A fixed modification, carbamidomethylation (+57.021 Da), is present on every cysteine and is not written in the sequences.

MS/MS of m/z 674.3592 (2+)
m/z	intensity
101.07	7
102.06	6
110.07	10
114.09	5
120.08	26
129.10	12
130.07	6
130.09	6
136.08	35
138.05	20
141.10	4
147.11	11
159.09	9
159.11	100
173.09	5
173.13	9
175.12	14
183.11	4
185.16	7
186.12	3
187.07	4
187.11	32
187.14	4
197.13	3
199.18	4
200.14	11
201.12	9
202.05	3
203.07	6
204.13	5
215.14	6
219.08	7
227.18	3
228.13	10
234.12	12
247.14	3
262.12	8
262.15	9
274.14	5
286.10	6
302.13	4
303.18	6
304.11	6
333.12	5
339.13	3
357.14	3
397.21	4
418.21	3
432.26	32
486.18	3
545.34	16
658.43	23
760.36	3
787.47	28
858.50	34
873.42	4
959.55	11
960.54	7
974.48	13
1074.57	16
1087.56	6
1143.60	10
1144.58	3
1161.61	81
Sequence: SVSDTAELLGLSR [0.99]
Elemental formula: C56H98N16O22
Matched intensity: 61%
Observed mass: 1346.704 Da
Residues the ladder does not order: S1-V2, G10-L11
Peak identities:
ion	m/z
y1	175.12
y2	262.15
y4	432.26
y5	545.34
y6	658.43
y7	787.47
y8	858.50
y9	959.55
y10	1074.57
y11	1161.61
b2	187.11
b3	274.14
y11-H2O	1143.60
y11-NH3	1144.58
a2	159.11
internal TA	173.09
internal LS-CO	173.13
internal LS-H2O	183.11
internal LL-CO	199.18
internal LS	201.12
internal SD	203.07
internal LL	227.18
internal SDT-H2O	286.10
internal VSD	302.13
internal SDT	304.11
immonium E	102.06

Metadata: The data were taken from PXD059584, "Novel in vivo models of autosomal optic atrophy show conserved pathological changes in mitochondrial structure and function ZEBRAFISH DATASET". Sample from Danio rerio. Sample details: material: larval heads. Proteolysis was carried out with trypsin. Instrument | Q Exactive. Charge deconvolution was applied to those fragments whose charge was readable.